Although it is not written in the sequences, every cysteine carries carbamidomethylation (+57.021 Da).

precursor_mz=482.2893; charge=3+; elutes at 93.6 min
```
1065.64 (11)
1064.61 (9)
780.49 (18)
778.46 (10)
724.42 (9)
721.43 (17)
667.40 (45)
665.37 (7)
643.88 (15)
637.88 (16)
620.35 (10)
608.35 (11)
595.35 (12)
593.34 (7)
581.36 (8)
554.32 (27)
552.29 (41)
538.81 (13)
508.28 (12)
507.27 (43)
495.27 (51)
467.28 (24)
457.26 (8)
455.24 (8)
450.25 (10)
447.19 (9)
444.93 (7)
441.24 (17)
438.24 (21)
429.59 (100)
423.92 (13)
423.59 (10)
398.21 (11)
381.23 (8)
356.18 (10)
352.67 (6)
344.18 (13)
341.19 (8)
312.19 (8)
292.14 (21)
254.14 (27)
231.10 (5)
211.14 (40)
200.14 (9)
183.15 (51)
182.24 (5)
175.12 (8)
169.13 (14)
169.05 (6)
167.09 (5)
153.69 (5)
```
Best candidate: no peptide assigned

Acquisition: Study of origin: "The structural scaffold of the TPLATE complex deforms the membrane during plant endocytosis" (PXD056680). Organism: Arabidopsis thaliana. enzyme=trypsin.